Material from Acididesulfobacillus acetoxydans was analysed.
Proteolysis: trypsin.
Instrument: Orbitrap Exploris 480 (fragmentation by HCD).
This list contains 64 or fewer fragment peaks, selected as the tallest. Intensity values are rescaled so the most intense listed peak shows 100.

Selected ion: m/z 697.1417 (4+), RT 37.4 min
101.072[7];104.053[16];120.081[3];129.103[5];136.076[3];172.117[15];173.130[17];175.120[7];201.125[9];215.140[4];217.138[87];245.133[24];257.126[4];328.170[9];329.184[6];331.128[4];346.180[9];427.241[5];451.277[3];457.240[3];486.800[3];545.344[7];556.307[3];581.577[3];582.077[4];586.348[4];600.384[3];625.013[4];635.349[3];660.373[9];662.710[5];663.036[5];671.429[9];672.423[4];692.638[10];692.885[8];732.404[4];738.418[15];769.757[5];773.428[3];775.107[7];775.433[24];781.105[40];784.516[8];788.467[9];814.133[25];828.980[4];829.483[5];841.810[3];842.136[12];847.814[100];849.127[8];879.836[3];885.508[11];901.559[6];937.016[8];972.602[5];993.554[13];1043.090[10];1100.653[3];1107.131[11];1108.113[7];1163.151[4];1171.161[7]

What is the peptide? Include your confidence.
{"MITVQQVITDRDTLAQALKDKIER": 0.99}

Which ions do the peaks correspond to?
immonium Q	101.072
immonium M	104.053
TV-CO internal	173.130
y1	175.120
TV internal	201.125
IT internal	215.140
a2	217.138
b2	245.133
QQ internal	257.126
b3-H2O	328.170
TVQ internal	329.184
b3	346.180
b4-H2O	427.241
y7++	451.277
y8++	486.800
y4	545.344
y10++	586.348
y16+++	625.013
y5	660.373
y17+++	662.710
prec-H2O++++	692.638
prec-NH3++++	692.885
y19+++	738.418
y20+++	781.105
y6	788.467
y21+++	814.133
y14++	828.980
y14++ isotope	829.483
y22+++	847.814
y23+++	885.508
y7	901.559
y16++	937.016
y8	972.602
y17++	993.554
y18++	1043.090
y9	1100.653
y19++	1107.131
y20++	1171.161

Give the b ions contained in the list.
b2 and b3.